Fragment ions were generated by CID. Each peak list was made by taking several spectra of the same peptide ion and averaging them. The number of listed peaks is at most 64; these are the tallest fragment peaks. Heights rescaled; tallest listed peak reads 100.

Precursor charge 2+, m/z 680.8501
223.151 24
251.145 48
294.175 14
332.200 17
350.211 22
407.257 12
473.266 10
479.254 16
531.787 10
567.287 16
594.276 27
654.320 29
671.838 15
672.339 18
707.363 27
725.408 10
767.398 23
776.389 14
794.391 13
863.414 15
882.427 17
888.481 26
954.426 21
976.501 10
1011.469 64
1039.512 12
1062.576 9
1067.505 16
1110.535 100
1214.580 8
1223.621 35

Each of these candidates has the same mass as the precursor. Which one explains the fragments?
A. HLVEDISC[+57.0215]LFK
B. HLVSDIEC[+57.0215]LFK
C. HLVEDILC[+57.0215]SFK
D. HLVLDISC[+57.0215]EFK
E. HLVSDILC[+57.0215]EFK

Option A: HLVEDISC[+57.0215]LFK.

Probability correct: 99%
Assignments:
1110.535: y(9)
1011.469: y(8)
251.145: b(2)
1223.621: y(10)
654.320: y(5)
594.276: b(5)
707.363: b(6)
223.151: a(2)
767.398: y(6)
350.211: b(3)
954.426: b(8)
672.339: parent-NH3(2+)
882.427: y(7)
332.200: b(3)-H2O
1067.505: b(9)
567.287: y(4)
479.254: b(4)
671.838: parent-H2O(2+)
294.175: y(2)
776.389: b(7)-H2O
794.391: b(7)
407.257: y(3)
1039.512: a(9)
1214.580: b(10)